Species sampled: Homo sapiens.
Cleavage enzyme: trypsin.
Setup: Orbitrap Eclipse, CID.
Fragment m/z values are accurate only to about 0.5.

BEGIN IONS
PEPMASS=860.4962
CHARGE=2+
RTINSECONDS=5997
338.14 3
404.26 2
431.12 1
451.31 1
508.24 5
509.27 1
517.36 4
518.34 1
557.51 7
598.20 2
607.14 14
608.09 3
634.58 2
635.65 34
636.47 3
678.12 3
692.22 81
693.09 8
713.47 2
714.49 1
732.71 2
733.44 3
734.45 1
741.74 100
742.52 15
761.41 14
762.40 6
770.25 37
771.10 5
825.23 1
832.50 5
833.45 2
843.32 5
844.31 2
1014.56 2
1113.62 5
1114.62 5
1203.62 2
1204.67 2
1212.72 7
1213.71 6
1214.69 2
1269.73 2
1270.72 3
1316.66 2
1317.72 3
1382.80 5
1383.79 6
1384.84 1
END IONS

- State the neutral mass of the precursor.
  1718.978 Da, from (m/z − 1.00728) × 2.

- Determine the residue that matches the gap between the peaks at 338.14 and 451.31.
  The spacing of 113.17 matches leucine or isoleucine (L/I), whose residue mass is 113.08.

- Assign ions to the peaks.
  y3 (338.14), y4 (451.31), y5 (508.24), y6 (607.14), b1 (404.26), b2 (517.36), b4 (713.47), b7 (1014.56), b8 (1113.62), b9 (1212.72), b10 (1269.73), b11 (1382.80), y5 13C (509.27), b2 13C (518.34), y6 13C (608.09), b4 13C (714.49), b9 13C (1213.71)

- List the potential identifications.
  [TMTpro]-VLPVGDEVVGIVGY
Confidence: 99%

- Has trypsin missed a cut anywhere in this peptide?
  No missed sites.